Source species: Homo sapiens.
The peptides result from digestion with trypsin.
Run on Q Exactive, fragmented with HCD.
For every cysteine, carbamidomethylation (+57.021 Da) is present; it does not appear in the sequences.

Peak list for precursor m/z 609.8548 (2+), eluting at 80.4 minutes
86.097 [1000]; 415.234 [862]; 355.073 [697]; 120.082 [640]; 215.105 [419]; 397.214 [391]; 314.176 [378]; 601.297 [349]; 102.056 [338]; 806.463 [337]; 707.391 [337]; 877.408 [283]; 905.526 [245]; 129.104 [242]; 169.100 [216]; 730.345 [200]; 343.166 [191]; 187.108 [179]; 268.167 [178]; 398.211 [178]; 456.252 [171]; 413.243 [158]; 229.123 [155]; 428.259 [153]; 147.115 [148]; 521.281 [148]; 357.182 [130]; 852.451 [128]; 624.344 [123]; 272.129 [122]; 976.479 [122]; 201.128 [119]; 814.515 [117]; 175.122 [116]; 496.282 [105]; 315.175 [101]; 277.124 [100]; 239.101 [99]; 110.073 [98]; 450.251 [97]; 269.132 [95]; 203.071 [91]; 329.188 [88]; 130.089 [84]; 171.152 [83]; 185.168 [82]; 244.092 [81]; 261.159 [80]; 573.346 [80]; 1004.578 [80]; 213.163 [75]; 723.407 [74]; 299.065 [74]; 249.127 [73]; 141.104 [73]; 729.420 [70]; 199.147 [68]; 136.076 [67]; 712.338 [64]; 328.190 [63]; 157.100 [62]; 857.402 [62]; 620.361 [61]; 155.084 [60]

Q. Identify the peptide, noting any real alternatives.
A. DVVVVSVAGAFR
Confidence: 99%

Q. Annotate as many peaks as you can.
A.
mz,ion
175.122,y1 +R
450.251,y4 +GAF
521.281,y5 +A
620.361,y6 +V
707.391,y7 +S
806.463,y8 +V
905.526,y9 +V
1004.578,y10 +V
215.105,b2 +DV
314.176,b3 +V
413.243,b4 +V
187.108,a2
120.082,immonium F

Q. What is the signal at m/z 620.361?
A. m/z 620.361 is identified as y6, representing the last 6 residues (VAGAFR), charge 1+.

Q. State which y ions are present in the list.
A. y1, y4, y5, y6, y7, y8, y9 and y10.

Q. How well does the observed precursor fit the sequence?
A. The calculated m/z comes out at 609.8457, for an error of +14.9 ppm.